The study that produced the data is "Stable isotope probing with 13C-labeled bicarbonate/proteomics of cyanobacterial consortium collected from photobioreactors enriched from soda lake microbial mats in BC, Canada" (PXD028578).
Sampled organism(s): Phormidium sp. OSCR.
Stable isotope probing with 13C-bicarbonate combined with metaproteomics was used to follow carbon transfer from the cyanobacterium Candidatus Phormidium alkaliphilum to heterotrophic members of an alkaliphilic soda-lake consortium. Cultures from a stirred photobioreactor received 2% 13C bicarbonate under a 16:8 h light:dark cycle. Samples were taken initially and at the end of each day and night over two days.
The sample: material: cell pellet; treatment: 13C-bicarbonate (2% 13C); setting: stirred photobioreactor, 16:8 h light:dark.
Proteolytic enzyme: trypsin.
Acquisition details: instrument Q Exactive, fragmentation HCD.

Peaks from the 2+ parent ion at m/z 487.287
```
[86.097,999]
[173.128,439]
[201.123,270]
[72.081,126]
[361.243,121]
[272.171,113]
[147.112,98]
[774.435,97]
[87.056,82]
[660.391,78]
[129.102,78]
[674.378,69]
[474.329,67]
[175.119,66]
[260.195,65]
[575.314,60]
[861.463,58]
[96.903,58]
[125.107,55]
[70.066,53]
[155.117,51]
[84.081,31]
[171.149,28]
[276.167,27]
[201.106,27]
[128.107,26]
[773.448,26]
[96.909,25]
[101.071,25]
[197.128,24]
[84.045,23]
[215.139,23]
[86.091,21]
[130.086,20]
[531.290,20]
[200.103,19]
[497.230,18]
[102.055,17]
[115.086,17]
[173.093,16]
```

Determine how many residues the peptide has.
A total of 9 residues.

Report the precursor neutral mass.
By the relation M = (m/z − 1.00728) × 2, M is 972.559 Da.

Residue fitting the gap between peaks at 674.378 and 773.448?
Gap: 99.070 | Match: valine (V) | Residue mass: 99.068

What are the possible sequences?
  TVVVAVETR (confident)

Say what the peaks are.
y1 at 175.119, y2 at 276.167, y5 at 575.314, y6 at 674.378, y7 at 773.448, b2 at 201.123, a2 at 173.128, V immonium at 72.081, E-H2O immonium at 84.045, E immonium at 102.055

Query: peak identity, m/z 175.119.
The peak at m/z 175.119 is y1: the last residue (R), charge 1+.

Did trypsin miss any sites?
Missed sites: 0.

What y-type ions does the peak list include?
y1, y2, y5, y6 and y7.